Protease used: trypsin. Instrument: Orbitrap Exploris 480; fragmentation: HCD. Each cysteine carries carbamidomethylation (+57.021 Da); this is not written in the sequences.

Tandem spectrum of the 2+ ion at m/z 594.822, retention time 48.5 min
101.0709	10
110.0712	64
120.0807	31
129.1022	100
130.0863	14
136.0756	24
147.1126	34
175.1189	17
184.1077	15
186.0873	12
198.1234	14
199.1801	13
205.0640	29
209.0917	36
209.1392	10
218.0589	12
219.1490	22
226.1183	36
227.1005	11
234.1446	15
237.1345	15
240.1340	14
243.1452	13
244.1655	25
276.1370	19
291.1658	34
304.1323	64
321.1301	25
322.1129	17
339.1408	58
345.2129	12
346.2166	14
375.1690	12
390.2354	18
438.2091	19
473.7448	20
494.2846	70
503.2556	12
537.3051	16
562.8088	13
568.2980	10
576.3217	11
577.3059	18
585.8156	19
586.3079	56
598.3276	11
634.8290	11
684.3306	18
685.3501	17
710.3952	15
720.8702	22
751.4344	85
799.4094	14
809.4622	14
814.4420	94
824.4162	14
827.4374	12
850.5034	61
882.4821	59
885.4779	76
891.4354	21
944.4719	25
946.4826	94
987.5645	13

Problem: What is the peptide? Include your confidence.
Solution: SNHVTLFVGSK
Assignment confidence: almost certain

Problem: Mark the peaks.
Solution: 110.0712 = imm(H) | 120.0807 = imm(F) | 129.1022 = y(1)-H2O+ | 130.0863 = y(1)-NH3+ | 147.1126 = y(1)+ | 234.1446 = y(2)+ | 291.1658 = y(3)+ | 321.1301 = b(3)-H2O+ | 322.1129 = b(3)-NH3+ | 339.1408 = b(3)+ | 390.2354 = y(4)+ | 438.2091 = b(4)+ | 494.2846 = y(9)++ | 537.3051 = y(5)+ | 585.8156 = parent-H2O++ | 586.3079 = parent-NH3++ | 751.4344 = y(7)+ | 799.4094 = b(7)+ | 850.5034 = y(8)+ | 987.5645 = y(9)+
Apparently also in the isolation window: M[+15.9949]GVAPTISGPSR (2+, m/z 594.81): 175.1189 = y(1)+ | 205.0640 = b(2)+ | 304.1323 = b(3)+ | 375.1690 = b(4)+ | 503.2556 = y(5)+ | 814.4420 = y(8)+ | 885.4779 = y(9)+